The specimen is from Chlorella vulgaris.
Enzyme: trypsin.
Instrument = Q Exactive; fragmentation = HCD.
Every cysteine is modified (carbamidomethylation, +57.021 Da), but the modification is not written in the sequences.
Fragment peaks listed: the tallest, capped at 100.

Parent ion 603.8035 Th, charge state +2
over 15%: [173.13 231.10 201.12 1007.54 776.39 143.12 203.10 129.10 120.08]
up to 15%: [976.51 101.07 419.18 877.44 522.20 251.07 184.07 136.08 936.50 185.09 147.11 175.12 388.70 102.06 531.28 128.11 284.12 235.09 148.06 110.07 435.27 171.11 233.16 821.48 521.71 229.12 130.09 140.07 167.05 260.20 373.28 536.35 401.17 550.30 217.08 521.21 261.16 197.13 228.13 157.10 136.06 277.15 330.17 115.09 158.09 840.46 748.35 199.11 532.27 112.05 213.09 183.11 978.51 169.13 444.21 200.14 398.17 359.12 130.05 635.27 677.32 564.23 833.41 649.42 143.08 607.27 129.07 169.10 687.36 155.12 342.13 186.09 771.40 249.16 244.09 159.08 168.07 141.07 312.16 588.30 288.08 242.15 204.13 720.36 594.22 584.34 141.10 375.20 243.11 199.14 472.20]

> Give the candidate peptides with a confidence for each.
TEVTPEDIFR
Chance of being right: 0.99
Other contenders: none found

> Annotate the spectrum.
102.06 -> immonium E, 120.08 -> immonium F, 158.09 -> y(1)-NH3, 175.12 -> y(1), 203.10 -> a(2), 213.09 -> b(2)-H2O, 231.10 -> b(2), 312.16 -> b(3)-H2O, 330.17 -> b(3), 342.13 -> internal PED, 388.70 -> y(6) 2+, 435.27 -> y(3), 550.30 -> y(4), 776.39 -> y(6), 877.44 -> y(7), 976.51 -> y(8)

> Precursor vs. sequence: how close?
The error is -0.3 ppm, given a calculated m/z of 603.8037.

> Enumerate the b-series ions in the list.
b2 and b3.

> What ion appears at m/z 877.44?
m/z 877.44, ion y(7), the last 7 residues (TPEDIFR), charge 1+.

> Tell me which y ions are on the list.
y1, y3, y4, y6, y7 and y8.